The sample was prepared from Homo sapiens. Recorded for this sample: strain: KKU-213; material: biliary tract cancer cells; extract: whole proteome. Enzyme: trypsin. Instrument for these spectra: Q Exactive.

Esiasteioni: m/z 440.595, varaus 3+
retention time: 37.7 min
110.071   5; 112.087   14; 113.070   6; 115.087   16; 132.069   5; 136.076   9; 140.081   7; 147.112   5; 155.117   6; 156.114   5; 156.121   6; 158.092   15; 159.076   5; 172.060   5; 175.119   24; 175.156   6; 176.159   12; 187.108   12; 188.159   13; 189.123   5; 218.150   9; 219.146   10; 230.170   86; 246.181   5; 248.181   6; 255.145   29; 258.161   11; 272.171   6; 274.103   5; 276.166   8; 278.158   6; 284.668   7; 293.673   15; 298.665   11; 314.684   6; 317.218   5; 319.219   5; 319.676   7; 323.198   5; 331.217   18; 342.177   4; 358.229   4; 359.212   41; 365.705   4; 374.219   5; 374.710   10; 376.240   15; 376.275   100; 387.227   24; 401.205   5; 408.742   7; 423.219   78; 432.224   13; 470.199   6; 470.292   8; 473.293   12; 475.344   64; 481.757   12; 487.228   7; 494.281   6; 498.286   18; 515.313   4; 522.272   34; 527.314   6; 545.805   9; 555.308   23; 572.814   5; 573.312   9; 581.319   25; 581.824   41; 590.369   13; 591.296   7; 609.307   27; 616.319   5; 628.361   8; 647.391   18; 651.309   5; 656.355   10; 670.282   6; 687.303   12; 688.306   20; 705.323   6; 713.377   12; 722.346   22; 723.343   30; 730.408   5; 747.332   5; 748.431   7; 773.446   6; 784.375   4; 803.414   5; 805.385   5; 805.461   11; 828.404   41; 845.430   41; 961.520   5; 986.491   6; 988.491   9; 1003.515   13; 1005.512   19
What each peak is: 376.275 [y1], 475.344 [y2], 590.369 [y3], 647.391 [y4], 805.461 [y6], 359.212 [b1], 515.313 [b2], 258.161 [b2(2+)], 730.408 [b5], 365.705 [b5(2+)], 845.430 [b6], 423.219 [b6(2+)], 498.286 [b2-NH3], 555.308 [b3-NH3], 278.158 [b3-NH3(2+)], 656.355 [b4-NH3], 713.377 [b5-NH3], 828.404 [b6-NH3], 331.217 [a1], 274.103 [int TGD], 112.087 [immonium R-NH3], 230.170 [whole tag]
Best hit: [TMT6plex]-ERGTGDVK[TMT6plex]
Estimated confidence: confident
Calculated mass: 1318.7611 Da
Matched intensity: 44%
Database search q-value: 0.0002
Observed mass: 1318.763 Da
Order not shown by the fragments: G3-T4